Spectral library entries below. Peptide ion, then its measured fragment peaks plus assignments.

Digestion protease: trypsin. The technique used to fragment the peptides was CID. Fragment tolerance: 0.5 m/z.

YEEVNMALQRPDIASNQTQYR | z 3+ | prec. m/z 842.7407
265.2 Th / 4 = a2
272.2 Th / 8
293.2 Th / 7 = b2
422.2 Th / 10 = b3
480.4 Th / 4
501.3 Th / 5
521.3 Th / 7 = b4
567.3 Th / 5 = y4
568.4 Th / 4
609.6 Th / 5
614.5 Th / 5
617.7 Th / 5
618.4 Th / 5
647.4 Th / 6
673.4 Th / 4
681.5 Th / 4
695.5 Th / 6 = y5
715.5 Th / 22
716.6 Th / 9
749.4 Th / 4 = b6-NH3
766.5 Th / 10 = b6
872.4 Th / 4
873.2 Th / 6
881.3 Th / 78 = y15^2
882.2 Th / 27
896.5 Th / 13 = y7
897.6 Th / 5 = y7+i
899.5 Th / 4
938.3 Th / 4
942.5 Th / 4
946.8 Th / 39 = y16^2
947.6 Th / 13
953.7 Th / 4
956.6 Th / 6
967.4 Th / 12 = y8
968.5 Th / 6 = y8+i
971.7 Th / 7
995.3 Th / 20
996.3 Th / 6
1003.8 Th / 100 = y17^2
1004.7 Th / 46
1013.6 Th / 14
1044.5 Th / 6
1053.3 Th / 34 = y18^2
1054.3 Th / 27
1072.5 Th / 5
1078.6 Th / 4 = b9
1079.5 Th / 4
1080.7 Th / 10 = y9
1081.6 Th / 5 = y9+i
1109.0 Th / 8 = y19-H2O^2 or y19-NH3^2
1109.8 Th / 15
1117.9 Th / 67 = y19^2
1118.7 Th / 33
1182.3 Th / 5 = y20^2
1187.7 Th / 6
1199.6 Th / 12
1292.7 Th / 9 = y11
1293.7 Th / 6 = y11+i
1299.8 Th / 5
1359.8 Th / 9
1360.8 Th / 4
1414.8 Th / 7
1415.7 Th / 9
ID confidence: almost certain

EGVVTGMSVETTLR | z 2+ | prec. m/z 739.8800
240.2 Th / 3
286.2 Th / 9 = b3
288.3 Th / 4 = y2
339.3 Th / 7
357.3 Th / 4 = a4
367.2 Th / 4 = b4-H2O
385.2 Th / 5 = b4
387.3 Th / 4
389.3 Th / 7 = y3
450.3 Th / 11
458.3 Th / 4 = a5
468.3 Th / 17 = b5-H2O
469.3 Th / 4 = b5-H2O+i
486.3 Th / 6 = b5
490.4 Th / 26 = y4
491.3 Th / 4 = y4+i
507.3 Th / 15
508.3 Th / 3
511.2 Th / 4
525.3 Th / 12 = b6-H2O
539.3 Th / 3
543.2 Th / 4 = b6
547.9 Th / 6 = y10^2
553.1 Th / 3
557.3 Th / 5
575.3 Th / 5
580.1 Th / 4
588.4 Th / 9 = y11-H2O^2
597.4 Th / 14 = y11^2
601.2 Th / 9
602.3 Th / 4
619.4 Th / 12 = y5
646.5 Th / 6
652.5 Th / 4
656.4 Th / 15 = b7-H2O
718.4 Th / 4 = y6
761.5 Th / 3 = b8
787.5 Th / 4 = y7-H2O
788.8 Th / 4
805.5 Th / 87 = y7
806.5 Th / 22 = y7+i
824.4 Th / 5
833.8 Th / 5
842.4 Th / 5 = b9-H2O
844.6 Th / 3
860.4 Th / 4 = b9
862.8 Th / 9
876.8 Th / 3
904.9 Th / 9
905.8 Th / 5
908.3 Th / 4
936.5 Th / 27 = y8
937.5 Th / 8 = y8+i
970.8 Th / 3
975.5 Th / 6 = y9-H2O
989.4 Th / 6 = b10
993.5 Th / 100 = y9
994.5 Th / 32 = y9+i
995.6 Th / 4
1076.6 Th / 5 = y10-H2O
1094.6 Th / 86 = y10
1095.6 Th / 32 = y10+i
1193.6 Th / 28 = y11
1194.6 Th / 9 = y11+i
ID confidence: almost certain

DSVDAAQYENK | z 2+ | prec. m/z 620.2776
227.2 Th / 4
261.2 Th / 16 = y2
284.2 Th / 19 = b3-H2O
293.1 Th / 5
302.2 Th / 6 = b3
355.2 Th / 7
371.1 Th / 6
372.2 Th / 11 = y3-H2O
373.3 Th / 7
389.3 Th / 6 = a4
390.3 Th / 10 = y3
399.2 Th / 6 = b4-H2O
412.4 Th / 4
417.2 Th / 11 = b4
426.2 Th / 8
442.2 Th / 7
452.3 Th / 5
453.5 Th / 4
460.2 Th / 5 = a5
470.2 Th / 19 = b5-H2O
475.4 Th / 5
479.4 Th / 5
488.1 Th / 40 = b5
488.9 Th / 16
535.4 Th / 6
536.2 Th / 10 = y4-NH3
541.2 Th / 25 = b6-H2O
663.3 Th / 7 = y5-H2O
664.3 Th / 14 = y5-NH3
665.3 Th / 9
669.3 Th / 8 = b7-H2O
670.3 Th / 4
681.4 Th / 62 = y5
682.4 Th / 12 = y5+i
687.3 Th / 16 = b7
688.3 Th / 5 = b7+i
735.3 Th / 16 = y6-NH3
736.4 Th / 10 = y6-NH3+i
737.4 Th / 7
752.4 Th / 88 = y6
753.4 Th / 20 = y6+i
806.4 Th / 5 = y7-NH3
822.4 Th / 7 = a8
823.5 Th / 61 = y7
824.4 Th / 17 = y7+i
832.4 Th / 7 = b8-H2O
850.4 Th / 15 = b8
920.4 Th / 6 = y8-H2O
921.4 Th / 10 = y8-NH3
924.5 Th / 13
925.5 Th / 6
938.5 Th / 100 = y8
939.4 Th / 23 = y8+i
961.3 Th / 7
975.5 Th / 11
976.6 Th / 6
979.4 Th / 14 = b9
1010.5 Th / 12
1011.5 Th / 38
1012.5 Th / 19
1013.4 Th / 5
1037.5 Th / 11 = y9
1093.4 Th / 8 = b10
1094.5 Th / 7 = b10+i
ID confidence: almost certain